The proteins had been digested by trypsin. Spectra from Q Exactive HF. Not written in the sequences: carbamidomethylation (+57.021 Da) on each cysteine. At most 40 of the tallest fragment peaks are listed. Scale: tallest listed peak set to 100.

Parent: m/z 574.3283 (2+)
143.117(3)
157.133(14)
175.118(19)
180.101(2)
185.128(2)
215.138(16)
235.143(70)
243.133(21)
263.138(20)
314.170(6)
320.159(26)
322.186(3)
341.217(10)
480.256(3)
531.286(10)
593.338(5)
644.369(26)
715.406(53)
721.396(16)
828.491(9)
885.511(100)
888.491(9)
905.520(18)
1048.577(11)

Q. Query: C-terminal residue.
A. It is arginine (R).

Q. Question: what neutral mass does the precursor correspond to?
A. Multiplying (m/z − 1.00728) by 2 gives a neutral mass of 1146.642 Da.

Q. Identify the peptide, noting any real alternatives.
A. {"VYGLALNLER": "99%"}

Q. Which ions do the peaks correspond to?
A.
mz,ion
885.511,y8
235.143,a2
715.406,y6
644.369,y5
320.159,b3
243.133,LE internal
263.138,b2
175.118,y1
215.138,LE-CO internal
157.133,LA-CO internal
1048.577,y9
531.286,y4
341.217,LNL internal
828.491,y7
185.128,LA internal

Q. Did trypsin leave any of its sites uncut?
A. The peptide contains none.

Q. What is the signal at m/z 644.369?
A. The signal at m/z 644.369 is annotated y5: the last 5 residues (LNLER), charge 1+.